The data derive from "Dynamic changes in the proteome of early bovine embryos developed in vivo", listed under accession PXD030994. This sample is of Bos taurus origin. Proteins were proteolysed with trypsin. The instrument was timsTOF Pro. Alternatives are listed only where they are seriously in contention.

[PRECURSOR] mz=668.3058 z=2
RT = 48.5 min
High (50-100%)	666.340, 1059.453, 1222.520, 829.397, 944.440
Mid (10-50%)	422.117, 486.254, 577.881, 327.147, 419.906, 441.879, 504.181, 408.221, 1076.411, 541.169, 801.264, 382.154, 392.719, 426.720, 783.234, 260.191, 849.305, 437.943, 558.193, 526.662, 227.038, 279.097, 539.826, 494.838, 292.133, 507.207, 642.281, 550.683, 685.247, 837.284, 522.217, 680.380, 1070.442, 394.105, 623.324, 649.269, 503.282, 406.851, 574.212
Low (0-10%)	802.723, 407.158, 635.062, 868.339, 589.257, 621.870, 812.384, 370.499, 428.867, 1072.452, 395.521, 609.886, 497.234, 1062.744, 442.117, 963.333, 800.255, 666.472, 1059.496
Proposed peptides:
  IYDDYYQDLK (99%)
PTMs: none
Matched intensity: 41%
Bond coverage: 7 of 9
Species: Bos taurus
Measured neutral mass: 1334.597 Da
Residues whose order the peaks leave open: Q7-D8, L9-K10
Peak assignments:
260.191	y2
486.254	y4-NH3
503.282	y4
507.207	b4
666.340	y5
812.384	y6-NH3
829.397	y6
944.440	y7
1059.453	y8
1076.411	b8
1222.520	y9